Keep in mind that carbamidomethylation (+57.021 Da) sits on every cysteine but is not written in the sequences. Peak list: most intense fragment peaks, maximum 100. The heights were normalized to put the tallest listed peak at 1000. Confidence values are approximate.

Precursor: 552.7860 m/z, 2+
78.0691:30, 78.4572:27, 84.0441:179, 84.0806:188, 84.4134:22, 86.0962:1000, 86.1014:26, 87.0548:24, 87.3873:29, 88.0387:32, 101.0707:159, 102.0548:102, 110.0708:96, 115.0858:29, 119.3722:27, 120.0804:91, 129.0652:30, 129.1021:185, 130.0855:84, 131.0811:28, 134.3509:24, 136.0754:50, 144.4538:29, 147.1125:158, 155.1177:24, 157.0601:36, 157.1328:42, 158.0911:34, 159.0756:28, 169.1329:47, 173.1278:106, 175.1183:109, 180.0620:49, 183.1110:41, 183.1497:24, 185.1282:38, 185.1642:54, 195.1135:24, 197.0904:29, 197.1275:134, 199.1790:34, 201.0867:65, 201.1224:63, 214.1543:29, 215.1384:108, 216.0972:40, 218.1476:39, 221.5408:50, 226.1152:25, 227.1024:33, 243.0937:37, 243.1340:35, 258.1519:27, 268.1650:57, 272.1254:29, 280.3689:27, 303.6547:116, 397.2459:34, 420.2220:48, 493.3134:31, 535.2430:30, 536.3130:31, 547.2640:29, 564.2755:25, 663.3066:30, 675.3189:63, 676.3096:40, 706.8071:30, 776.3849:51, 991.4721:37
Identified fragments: 84.0441 [immonium Q-NH3]; 84.0806 [immonium K-NH3]; 86.0962 [immonium L/I]; 88.0387 [immonium D]; 101.0707 [immonium Q]; 129.1021 [y1-H2O]; 130.0855 [y1-NH3]; 147.1125 [y1]; 173.1278 [a2]; 183.1110 [b2-H2O]; 201.1224 [b2]; 420.2220 [y3]; 535.2430 [y4]; 663.3066 [y5]; 776.3849 [y6]; 991.4721 [y8]
Ranking:
* ISQLQDSWK (very strong)
Mods: none; Calculated monoisotopic mass: 1103.5611 Da; Matched intensity: 50%; Bond coverage: 7 of 8; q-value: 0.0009; Neutral mass: 1103.557 Da; Stretches of unproven order: S7-W8

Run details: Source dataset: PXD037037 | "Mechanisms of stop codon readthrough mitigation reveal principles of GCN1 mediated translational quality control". Species listed for the study: Caenorhabditis elegans and Homo sapiens. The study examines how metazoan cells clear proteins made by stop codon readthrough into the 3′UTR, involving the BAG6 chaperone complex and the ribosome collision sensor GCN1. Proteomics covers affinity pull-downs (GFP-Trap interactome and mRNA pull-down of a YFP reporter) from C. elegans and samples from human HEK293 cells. Proteins were cut into peptides with trypsin. Spectra were acquired by HCD fragmentation; the instrument was Q Exactive HF.